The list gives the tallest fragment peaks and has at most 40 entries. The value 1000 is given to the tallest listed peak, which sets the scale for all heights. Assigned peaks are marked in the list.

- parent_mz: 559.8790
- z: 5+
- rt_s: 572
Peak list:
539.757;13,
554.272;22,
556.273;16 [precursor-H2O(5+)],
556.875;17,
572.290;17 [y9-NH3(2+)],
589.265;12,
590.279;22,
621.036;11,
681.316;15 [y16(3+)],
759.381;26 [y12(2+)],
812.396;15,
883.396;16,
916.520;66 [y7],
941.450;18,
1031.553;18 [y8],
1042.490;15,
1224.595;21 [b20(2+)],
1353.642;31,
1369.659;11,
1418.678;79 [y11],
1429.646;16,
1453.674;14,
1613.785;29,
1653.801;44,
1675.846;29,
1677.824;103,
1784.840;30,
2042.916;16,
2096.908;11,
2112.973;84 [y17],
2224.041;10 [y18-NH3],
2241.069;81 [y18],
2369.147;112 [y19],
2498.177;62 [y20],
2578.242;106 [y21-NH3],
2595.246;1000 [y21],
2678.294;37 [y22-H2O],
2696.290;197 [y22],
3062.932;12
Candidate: VTPEKKAEEEHVEEEDRRKKAEE (99%)
Chemical formula: C116H191N35O45 | Calculated monoisotopic mass: 2794.3733 Da | Explained intensity: 79% | Bond coverage: 12 of 22 | Measured neutral mass: 2794.359 Da | Order not fixed by the main ion series: E8-H11, R17-K20, A21-E23

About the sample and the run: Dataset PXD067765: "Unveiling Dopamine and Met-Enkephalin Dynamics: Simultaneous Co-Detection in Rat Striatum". This one is from Rattus norvegicus. Recorded for this sample: material: striatal slice releasate; extract: C18 microbead capture. Proteolytic digestion was not part of the sample preparation. Spectra from timsTOF Pro 2.